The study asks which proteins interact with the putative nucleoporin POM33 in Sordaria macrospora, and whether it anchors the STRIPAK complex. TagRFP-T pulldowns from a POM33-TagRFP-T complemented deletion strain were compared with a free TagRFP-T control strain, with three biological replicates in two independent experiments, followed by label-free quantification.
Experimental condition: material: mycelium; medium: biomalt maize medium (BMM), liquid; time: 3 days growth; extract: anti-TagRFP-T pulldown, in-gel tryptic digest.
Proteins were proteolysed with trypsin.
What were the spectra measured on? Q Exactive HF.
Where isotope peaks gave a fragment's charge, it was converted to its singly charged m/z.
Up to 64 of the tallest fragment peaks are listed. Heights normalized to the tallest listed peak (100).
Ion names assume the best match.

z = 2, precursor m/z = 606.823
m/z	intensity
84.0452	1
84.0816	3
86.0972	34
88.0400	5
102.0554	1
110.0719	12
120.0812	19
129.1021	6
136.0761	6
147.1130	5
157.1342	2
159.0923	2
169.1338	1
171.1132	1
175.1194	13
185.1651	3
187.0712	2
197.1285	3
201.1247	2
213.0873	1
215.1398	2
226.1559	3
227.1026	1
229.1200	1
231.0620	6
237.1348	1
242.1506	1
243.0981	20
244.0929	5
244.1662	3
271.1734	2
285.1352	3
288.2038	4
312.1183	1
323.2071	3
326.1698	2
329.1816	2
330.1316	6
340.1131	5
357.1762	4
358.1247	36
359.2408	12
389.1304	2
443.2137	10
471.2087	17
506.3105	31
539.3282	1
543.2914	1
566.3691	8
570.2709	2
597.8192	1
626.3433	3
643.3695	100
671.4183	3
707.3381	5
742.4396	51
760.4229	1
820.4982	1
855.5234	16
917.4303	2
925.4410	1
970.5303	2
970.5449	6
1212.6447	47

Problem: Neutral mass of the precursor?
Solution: 1211.631 Da, found by subtracting 1.00728 from the m/z and multiplying the difference by 2.

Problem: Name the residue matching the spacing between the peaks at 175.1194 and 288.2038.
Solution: The spacing comes out at 113.0844. That corresponds to leucine or isoleucine (L/I), residue mass 113.0841.

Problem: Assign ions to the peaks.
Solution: 86.0972 is immonium L/I, 88.0400 is immonium D, 110.0719 is immonium H, 120.0812 is immonium F, 175.1194 is y1, 201.1247 is int(DL-CO), 229.1200 is int(DL), 231.0620 is int(DD), 237.1348 is int(VH), 243.0981 is b2, 271.1734 is y2-NH3, 285.1352 is int(HF), 288.2038 is y2, 330.1316 is a3, 340.1131 is b3-H2O, 358.1247 is b3, 359.2408 is y3, 443.2137 is a4, 471.2087 is b4, 506.3105 is y4, 543.2914 is y9^2, 597.8192 is p-H2O^2, 626.3433 is y5-NH3, 643.3695 is y5, 707.3381 is b6, 742.4396 is y6, 855.5234 is y7, 925.4410 is b8, 970.5449 is y8, 1212.6447 is p

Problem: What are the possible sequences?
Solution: [Formyl]-VDDLVHFALR
Confidence in the match: 0.90
Could also be: -

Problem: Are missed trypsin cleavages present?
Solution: Missed cleavages: none.